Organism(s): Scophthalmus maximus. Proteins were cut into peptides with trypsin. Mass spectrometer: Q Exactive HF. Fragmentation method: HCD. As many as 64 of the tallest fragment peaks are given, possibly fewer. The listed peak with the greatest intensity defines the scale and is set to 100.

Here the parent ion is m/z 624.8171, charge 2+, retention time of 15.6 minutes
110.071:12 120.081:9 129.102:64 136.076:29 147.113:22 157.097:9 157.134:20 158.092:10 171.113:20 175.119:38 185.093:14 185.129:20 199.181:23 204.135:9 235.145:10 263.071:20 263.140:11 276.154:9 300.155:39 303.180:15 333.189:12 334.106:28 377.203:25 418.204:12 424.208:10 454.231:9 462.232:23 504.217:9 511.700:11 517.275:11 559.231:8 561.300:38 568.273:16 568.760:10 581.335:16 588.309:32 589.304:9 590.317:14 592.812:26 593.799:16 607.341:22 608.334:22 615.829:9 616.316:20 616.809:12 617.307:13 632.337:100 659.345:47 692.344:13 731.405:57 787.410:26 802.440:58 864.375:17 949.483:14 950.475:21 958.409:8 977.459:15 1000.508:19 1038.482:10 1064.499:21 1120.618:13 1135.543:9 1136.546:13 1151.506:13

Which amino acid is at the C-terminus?
R (arginine).

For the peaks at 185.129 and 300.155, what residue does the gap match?
Observed 115.026, residue mass 115.027, matched to aspartate (D).

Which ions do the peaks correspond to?
a(2) at 157.134; y(1)-NH3 at 158.092; y(1) at 175.119; b(2) at 185.129; b(3) at 300.155; y(3) at 333.189; int(ADM(ox)) at 334.106; b(5)-CH4SO at 454.231; y(4) at 462.232; y(5) at 561.300; y(11)²⁺ at 568.273; a(6) at 589.304; b(6) at 617.307; y(6) at 632.337; y(7) at 731.405; b(8) at 787.410; y(8) at 802.440; y(9) at 949.483; y(10)-CH4SO at 1000.508; y(10) at 1064.499; y(11) at 1135.543; y(11) M+1 at 1136.546

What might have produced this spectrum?
LADM(ox)AVAVESAR [0.99]